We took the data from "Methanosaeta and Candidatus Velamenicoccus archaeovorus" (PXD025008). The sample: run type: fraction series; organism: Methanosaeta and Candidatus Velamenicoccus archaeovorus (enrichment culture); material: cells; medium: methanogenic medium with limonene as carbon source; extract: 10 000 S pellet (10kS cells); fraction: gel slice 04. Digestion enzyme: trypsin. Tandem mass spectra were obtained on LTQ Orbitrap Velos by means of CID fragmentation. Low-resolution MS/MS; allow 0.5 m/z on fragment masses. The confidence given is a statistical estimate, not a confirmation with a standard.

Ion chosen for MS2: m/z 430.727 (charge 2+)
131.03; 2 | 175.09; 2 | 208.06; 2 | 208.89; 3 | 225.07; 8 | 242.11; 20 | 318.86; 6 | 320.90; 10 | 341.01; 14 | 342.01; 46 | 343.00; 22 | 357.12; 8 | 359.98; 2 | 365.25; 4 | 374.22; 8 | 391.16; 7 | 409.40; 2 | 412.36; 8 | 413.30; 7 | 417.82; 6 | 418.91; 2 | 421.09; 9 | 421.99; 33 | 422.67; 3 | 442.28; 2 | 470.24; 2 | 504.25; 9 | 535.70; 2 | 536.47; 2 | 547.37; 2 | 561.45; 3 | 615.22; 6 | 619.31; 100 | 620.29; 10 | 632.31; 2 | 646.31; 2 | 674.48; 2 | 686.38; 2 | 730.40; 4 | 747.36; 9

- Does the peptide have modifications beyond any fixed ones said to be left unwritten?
  No, nothing to report.

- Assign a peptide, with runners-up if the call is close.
  IQDLTDR
How sure: secure, 99%

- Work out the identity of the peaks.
  175.09 y1, 225.07 b2-NH3, 242.11 b2, 357.12 b3, 365.25 y6-H2O(2+), 391.16 y3, 421.99 prec-H2O(2+), 470.24 b4, 504.25 y4, 619.31 y5, 620.29 y5 M+1, 730.40 y6-NH3, 747.36 y6

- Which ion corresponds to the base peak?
  Peak m/z 619.31 -> y5: the last 5 residues (DLTDR), charge 1+.

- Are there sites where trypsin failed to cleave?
  Missed cleavages: none.

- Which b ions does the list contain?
  b2, b3 and b4.

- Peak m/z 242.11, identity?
  That's b2 at m/z 242.11, in other words the first 2 residues (IQ), charge 1+.